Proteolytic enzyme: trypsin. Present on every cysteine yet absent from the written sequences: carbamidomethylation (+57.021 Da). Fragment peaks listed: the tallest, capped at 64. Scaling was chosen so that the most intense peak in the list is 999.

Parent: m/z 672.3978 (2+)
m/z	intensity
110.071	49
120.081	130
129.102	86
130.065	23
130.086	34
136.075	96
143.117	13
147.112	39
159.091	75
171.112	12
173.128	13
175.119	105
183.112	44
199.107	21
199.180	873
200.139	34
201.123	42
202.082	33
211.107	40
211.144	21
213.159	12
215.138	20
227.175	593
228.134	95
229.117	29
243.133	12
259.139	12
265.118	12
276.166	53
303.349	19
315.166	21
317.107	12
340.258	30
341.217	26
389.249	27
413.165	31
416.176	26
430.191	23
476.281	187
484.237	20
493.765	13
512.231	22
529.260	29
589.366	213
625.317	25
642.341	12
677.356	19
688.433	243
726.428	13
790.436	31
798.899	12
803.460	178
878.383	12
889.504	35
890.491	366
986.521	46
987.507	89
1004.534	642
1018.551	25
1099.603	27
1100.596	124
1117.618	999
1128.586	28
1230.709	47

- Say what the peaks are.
  175.119  y1+ +R
276.166  y2+ +T
389.249  y3+ +I
476.281  y4+ +S
589.366  y5+ +I
688.433  y6+ +V
803.460  y7+ +D
890.491  y8+ +S
1004.534  y9+ +N
1117.618  y10+ +L
1230.709  y11+ +I
227.175  b2+ +II
340.258  b3+ +L
259.139  y2-NH3+
986.521  y9-H2O+
987.507  y9-NH3+
493.765  y9-H2O++
1099.603  y10-H2O+
1100.596  y10-NH3+
199.180  a2+
173.128  internal IS-CO
183.112  internal IS-H2O
200.139  internal LN-CO
201.123  internal IS
202.082  internal NS
213.159  internal VI
215.138  internal IT
228.134  internal LN
315.166  internal LNS
317.107  internal NSD
341.217  internal ILN
416.176  internal NSDV
430.191  internal LNSD

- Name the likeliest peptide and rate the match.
  IILNSDVISITR
Estimated confidence: almost certain